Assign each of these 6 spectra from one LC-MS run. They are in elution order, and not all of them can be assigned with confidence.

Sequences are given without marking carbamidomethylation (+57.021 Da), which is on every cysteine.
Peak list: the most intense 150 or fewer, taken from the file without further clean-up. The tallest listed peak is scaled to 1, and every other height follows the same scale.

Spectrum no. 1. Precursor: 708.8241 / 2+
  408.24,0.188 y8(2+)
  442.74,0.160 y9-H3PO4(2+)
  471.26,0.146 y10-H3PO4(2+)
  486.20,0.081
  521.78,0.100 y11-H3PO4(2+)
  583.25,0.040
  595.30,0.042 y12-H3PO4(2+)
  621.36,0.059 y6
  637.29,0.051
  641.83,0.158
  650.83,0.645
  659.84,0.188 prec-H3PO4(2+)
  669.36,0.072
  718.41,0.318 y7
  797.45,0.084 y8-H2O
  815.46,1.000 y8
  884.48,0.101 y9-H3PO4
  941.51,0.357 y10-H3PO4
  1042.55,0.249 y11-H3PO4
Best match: EFTGS[Phospho]PPSSATKK
Assignment confidence: 0.99

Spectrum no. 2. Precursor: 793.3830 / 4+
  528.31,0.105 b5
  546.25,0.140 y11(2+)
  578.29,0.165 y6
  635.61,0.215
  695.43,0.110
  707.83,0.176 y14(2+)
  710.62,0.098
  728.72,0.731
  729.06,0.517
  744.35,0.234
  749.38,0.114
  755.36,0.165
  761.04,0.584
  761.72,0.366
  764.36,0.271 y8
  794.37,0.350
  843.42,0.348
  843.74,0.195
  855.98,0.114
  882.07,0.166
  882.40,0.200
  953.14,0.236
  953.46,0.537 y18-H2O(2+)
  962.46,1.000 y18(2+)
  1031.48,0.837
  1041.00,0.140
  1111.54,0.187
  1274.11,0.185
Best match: AKAEKPPLSASS[Phospho]PQQRPPEPETGESAGTSR
Assignment confidence: 0.45
Also possible: AKAEKPPLS[Phospho]ASSPQQRPPEPETGESAGTSR (confidence 0.10); AKAEKPPLSAS[Phospho]SPQQRPPEPETGESAGTSR (confidence 0.05)

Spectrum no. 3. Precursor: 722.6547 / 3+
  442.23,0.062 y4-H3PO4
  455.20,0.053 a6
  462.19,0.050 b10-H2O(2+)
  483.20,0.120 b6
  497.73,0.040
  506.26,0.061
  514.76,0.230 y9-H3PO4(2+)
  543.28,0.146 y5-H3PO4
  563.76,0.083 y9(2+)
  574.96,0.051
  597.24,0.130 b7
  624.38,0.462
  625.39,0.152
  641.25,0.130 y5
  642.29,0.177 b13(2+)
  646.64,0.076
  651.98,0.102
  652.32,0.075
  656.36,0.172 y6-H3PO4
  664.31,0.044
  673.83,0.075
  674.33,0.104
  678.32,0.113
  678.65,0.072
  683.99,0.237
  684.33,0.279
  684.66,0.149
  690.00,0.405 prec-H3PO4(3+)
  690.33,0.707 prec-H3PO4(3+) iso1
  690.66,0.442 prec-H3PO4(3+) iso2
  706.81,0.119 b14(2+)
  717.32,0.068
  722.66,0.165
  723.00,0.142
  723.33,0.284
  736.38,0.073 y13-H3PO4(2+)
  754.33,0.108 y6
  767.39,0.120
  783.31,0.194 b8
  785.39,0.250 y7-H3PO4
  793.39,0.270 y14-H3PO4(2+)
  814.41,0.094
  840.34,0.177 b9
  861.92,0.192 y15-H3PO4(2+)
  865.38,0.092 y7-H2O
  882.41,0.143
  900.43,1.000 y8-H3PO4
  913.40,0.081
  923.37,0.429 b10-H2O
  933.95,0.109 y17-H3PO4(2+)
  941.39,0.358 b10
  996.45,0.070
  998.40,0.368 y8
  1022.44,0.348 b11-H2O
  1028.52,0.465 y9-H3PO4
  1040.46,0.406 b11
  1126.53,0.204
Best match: GGSGSHNWGTVKDELTES[Phospho]PK
Assignment confidence: 0.95

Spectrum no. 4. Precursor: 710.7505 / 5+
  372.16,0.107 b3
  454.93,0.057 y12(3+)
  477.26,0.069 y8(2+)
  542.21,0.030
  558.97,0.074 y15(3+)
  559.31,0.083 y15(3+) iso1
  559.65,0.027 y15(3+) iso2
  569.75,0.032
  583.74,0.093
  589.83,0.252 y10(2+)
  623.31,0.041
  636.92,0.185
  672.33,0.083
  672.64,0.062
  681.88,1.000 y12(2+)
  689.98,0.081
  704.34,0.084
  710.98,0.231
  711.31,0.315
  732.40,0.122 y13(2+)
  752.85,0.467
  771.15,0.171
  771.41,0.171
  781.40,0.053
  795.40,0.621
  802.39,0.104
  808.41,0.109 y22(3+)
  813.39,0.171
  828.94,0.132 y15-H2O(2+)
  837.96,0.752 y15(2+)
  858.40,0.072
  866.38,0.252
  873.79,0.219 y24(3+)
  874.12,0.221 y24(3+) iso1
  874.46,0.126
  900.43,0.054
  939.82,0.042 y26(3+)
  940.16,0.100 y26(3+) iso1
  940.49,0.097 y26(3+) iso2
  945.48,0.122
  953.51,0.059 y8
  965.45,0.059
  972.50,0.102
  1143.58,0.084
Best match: WGQPPS[Phospho]PTPVPRPPDADPNTPSPKPLEGRPER
Assignment confidence: 0.55
Also possible: WGQPPSPT[Phospho]PVPRPPDADPNTPSPKPLEGRPER (confidence 0.35)

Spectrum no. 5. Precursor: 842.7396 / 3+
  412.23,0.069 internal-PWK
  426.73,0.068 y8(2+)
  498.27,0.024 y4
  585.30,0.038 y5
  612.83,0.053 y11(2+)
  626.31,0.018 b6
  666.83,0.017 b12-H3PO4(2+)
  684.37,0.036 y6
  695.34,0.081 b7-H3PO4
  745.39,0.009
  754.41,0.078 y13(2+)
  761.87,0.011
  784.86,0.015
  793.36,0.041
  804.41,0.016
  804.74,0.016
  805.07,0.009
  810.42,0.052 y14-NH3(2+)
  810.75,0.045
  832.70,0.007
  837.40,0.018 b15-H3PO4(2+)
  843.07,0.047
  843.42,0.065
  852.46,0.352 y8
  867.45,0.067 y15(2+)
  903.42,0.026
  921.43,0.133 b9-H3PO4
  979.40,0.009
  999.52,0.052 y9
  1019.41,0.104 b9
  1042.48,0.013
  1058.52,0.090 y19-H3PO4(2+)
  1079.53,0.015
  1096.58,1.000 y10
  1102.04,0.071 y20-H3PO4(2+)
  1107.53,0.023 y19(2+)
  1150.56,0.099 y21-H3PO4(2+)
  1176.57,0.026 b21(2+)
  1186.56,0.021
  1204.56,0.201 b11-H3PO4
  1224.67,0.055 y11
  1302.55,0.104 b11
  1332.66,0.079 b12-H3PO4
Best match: KPSPSES[Phospho]PEPWKPFPAVSPEPR
Assignment confidence: 0.95

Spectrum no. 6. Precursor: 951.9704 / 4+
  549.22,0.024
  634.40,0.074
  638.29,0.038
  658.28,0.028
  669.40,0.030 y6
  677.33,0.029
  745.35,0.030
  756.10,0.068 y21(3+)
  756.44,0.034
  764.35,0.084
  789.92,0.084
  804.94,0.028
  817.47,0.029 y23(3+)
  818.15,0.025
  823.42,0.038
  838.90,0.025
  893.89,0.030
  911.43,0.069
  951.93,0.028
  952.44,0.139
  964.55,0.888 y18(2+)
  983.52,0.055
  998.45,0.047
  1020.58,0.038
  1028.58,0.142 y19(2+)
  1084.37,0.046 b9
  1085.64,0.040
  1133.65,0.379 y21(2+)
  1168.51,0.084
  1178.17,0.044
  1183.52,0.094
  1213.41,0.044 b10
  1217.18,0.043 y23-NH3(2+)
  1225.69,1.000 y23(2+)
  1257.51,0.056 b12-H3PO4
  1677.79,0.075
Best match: LLEDS[Phospho]DSEDEAAPSPLQPALRPNPTAILDEAPKPK
Assignment confidence: 0.30
Also possible: LLEDSDS[Phospho]EDEAAPSPLQPALRPNPTAILDEAPKPK (confidence 0.30)

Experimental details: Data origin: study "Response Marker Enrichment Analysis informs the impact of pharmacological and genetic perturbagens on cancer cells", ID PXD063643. Species: Homo sapiens. Experimental condition: strain: HL-60; material: acute myeloid leukaemia cell line cells; health: acute myeloid leukaemia; extract: phosphopeptide enrichment (TiO2). The proteins underwent trypsin digestion. Instrument: Q Exactive.